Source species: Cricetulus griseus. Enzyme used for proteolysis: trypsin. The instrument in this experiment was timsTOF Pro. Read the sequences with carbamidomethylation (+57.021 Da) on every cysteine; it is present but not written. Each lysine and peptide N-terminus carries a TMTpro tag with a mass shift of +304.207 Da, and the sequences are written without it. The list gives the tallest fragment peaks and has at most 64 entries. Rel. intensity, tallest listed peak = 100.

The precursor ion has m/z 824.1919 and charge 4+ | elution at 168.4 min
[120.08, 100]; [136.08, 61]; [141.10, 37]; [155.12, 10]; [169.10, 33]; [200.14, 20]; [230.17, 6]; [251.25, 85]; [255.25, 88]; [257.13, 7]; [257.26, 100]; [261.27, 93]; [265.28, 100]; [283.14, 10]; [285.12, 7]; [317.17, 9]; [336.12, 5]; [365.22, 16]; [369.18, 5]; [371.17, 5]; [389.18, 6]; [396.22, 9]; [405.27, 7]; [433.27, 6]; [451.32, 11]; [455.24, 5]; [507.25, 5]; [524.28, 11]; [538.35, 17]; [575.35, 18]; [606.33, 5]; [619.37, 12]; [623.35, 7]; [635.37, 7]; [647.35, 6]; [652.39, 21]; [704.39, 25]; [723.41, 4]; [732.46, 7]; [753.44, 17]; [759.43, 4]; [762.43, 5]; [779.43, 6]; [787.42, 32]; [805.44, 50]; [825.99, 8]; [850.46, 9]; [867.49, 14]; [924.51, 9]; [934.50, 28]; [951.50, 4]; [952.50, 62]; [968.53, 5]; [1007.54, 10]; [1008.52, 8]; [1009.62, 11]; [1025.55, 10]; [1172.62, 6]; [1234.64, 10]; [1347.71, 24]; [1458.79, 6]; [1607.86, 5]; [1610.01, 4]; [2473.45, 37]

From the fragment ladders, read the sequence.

Given a precursor m/z of 824.1919 and a charge of 4+, the neutral mass equals 3292.738 Da.

y ladder from the C-terminus, baseline water + proton = 19.018:
y1 451.32: +432.30 = K(+304.21)
y2 538.35: +87.03 = S
y3 652.39: +114.04 = N
y4 753.44: +101.05 = T
y5 867.49: +114.05 = N
y6 968.53: +101.04 = T
y7 1025.55: +57.02 = G
y8 1172.62: +147.07 = F
MH+ minus the last y ion: 2121.13 = a gap of unknown composition

Beginning at a proton (1.007), read the b ions from the N-terminus:
b1 433.27: +432.26 = Q with the terminal +304.21
b3 575.35: +142.08 = maybe A + A
b4 704.39: +129.04 = E
b5 805.44: +101.05 = T
b6 952.50: +147.06 = F
b ion 1234.64: +282.14 = a gap of unknown composition
b ion 1347.71: +113.07 = L/I

Between the cleavages of b 1347.71 and y 1172.62, by the precursor mass: 774.42 = a gap of unknown composition

Result: Q<gap 142.08>ETF<gap 282.14>L<gap 774.42>FGTNTNSK, incomplete where a mass is shown. L is written for L/I.

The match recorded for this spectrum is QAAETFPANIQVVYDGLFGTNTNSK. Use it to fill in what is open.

Gap 142.08 -> AA (142.074)
Gap 282.14 -> PAN (282.133)
Gap 774.42 -> QVVYDGL (774.391)
Its calculated mass is 3292.723 Da, and the precursor gives 3292.738.

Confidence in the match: 0.99
Fragment annotation: {"120.08": "imm. F", "136.08": "imm. Y", "141.10": "internal PA-CO", "169.10": "internal PA", "283.14": "internal PAN", "336.12": "internal YDG", "396.22": "internal PANI", "405.27": "a1", "433.27": "b1", "451.32": "y1", "524.28": "internal PANIQ", "538.35": "y2", "575.35": "b3", "623.35": "internal PANIQV", "635.37": "y3-NH3", "652.39": "y3", "704.39": "b4", "753.44": "y4", "787.42": "b5-H2O", "805.44": "b5", "850.46": "y5-NH3", "867.49": "y5", "924.51": "a6", "934.50": "b6-H2O", "951.50": "y6-NH3", "952.50": "b6", "968.53": "y6", "1007.54": "y7-H2O", "1008.52": "y7-NH3", "1025.55": "y7", "1172.62": "y8", "1234.64": "b9", "1347.71": "b10"}